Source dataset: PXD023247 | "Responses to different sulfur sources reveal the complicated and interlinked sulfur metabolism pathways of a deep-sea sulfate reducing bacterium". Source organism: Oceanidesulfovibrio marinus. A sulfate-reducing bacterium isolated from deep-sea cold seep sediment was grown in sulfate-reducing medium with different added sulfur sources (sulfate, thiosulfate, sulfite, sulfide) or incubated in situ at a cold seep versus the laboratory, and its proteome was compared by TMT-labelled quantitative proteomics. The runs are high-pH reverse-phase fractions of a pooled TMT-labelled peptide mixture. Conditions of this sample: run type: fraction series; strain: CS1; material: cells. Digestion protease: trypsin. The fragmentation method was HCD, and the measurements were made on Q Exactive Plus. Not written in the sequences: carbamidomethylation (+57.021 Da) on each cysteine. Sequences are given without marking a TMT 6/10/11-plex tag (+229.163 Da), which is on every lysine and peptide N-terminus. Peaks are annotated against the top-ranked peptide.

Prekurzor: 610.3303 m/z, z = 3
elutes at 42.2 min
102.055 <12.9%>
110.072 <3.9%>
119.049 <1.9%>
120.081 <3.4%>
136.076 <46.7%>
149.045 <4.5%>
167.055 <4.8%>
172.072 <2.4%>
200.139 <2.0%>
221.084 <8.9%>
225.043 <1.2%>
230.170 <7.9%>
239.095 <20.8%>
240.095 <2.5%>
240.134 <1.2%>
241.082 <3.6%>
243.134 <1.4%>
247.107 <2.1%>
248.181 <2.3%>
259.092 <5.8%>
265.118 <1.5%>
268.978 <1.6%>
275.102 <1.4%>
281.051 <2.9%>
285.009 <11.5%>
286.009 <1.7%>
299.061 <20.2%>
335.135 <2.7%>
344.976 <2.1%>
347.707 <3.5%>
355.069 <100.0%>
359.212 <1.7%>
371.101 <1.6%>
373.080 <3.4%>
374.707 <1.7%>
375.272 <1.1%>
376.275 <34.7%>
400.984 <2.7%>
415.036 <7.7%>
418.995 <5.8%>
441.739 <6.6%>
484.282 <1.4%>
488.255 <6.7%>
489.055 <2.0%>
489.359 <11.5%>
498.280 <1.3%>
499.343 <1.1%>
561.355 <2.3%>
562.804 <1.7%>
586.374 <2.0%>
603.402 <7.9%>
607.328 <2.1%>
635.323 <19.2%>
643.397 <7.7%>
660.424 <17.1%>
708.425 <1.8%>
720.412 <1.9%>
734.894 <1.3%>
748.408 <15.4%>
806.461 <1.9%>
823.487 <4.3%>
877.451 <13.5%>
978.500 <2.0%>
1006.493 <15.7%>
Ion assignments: 376.275 y1 +K, 489.359 y2 +L, 603.402 y3 +N, 660.424 y4 +G, 823.487 y5 +Y, 359.212 b1 +E, 488.255 b2 +E, 635.323 b3 +F, 748.408 b4 +I, 877.451 b5 +E, 1006.493 b6 +E, 586.374 y3-NH3, 643.397 y4-NH3, 806.461 y5-NH3, 607.328 a3, 720.412 a4, 978.500 a6, 172.072 int(GN), 241.082 int(EE-H2O), 243.134 int(IE), 259.092 int(EE), 335.135 int(YGN), 102.055 immonium E, 120.081 immonium F, 136.076 immonium Y, 230.170 cleaved tag
Putative IDs:
1. EEFIEEYGNLK, almost certain, 99%
Modifications: only the fixed ones
Chemical formula: C78[13C]8H131N15[15N]2O26
Theoretical neutral mass: 1827.9660 Da
Precursor mass error: +1.7 ppm
Matched intensity: 51%
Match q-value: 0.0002
Protein: Uncharacterized protein (DQK91_01505, A0A6P1ZQ12)